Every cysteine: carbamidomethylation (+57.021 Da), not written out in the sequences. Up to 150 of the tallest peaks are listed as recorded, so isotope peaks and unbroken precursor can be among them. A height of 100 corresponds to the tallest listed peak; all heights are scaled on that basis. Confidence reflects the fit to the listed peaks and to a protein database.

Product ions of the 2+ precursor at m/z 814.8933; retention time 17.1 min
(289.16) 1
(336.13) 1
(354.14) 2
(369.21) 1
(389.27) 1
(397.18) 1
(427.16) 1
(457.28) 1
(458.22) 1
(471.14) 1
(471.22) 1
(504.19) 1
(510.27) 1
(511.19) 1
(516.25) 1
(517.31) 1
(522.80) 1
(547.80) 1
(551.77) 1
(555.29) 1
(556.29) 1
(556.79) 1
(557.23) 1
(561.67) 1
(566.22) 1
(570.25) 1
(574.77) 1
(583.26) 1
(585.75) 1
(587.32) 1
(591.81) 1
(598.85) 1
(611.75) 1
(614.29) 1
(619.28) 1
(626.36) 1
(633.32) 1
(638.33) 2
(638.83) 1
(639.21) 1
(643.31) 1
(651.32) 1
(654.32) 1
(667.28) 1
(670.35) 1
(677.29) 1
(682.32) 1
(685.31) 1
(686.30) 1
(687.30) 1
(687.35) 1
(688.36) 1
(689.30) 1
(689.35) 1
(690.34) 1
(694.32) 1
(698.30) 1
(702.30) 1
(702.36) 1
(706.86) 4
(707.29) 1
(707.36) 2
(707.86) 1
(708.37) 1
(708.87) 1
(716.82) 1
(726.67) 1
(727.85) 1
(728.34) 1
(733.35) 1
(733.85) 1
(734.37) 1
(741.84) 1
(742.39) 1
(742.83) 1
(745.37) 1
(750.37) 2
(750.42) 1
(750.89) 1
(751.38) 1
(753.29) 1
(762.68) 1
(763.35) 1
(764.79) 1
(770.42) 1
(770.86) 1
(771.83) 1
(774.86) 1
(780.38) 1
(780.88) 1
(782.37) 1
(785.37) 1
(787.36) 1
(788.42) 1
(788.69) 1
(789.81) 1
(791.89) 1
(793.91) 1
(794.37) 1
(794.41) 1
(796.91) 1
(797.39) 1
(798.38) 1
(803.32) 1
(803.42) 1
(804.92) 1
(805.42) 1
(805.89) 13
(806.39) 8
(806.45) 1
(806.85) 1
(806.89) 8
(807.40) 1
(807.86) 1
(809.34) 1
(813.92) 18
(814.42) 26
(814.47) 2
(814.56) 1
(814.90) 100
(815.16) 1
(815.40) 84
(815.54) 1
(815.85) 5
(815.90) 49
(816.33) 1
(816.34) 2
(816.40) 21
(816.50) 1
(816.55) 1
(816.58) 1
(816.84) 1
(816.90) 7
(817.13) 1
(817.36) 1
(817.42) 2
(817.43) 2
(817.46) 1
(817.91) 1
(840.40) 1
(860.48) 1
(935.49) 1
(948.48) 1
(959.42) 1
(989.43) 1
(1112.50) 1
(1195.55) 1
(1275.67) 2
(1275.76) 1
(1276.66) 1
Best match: ESHPDKFVGDEAGLK
Assignment confidence: confident
Chemical formula: C71H109N19O25
Monoisotopic mass: 1627.7842 Da
Order not shown by the fragments: P4-D5, G9-D10, E11-G13
Marked peaks: 814.90 parent 2+ | 815.40 parent 2+ 13C | 815.90 parent 2+ 13C2 | 816.40 parent 2+ 13C3 | 805.89 parent-H2O 2+ | 806.39 parent-H2O 2+ 13C | 806.89 parent-H2O 2+ 13C2 | 706.86 y13 2+ | 750.37 y14 2+ | 638.33 y12 2+ | 354.14 b3 | 1275.67 y12 | 707.36 y13 2+ 13C | 689.35 y7 | 707.86 y13 2+ 13C2 | 741.84 b14 2+ | 807.40 parent-H2O 2+ 13C3 | 788.42 y8 | 336.13 b3-H2O | 935.49 y9 | 685.31 b13 2+ | 566.22 b5 | 1112.50 b10 | 677.29 b6-NH3 | 694.32 b6 | 638.83 y12 2+ 13C | 517.31 y5 | 770.42 y8-H2O | 733.35 b14-NH3 2+ | 733.85 b14-NH3 2+ 13C | 708.37 y13 2+ 13C3 | 1276.66 y12 13C

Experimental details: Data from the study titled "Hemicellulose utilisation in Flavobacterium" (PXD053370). The sample was sourced from Flavobacterium sp. F52. Recorded for this sample: strain: DSM2064 (UW101); material: whole cells; medium: minimal A medium with xyloglucan. Protein cleavage by trypsin. The measurements were made on Orbitrap Fusion.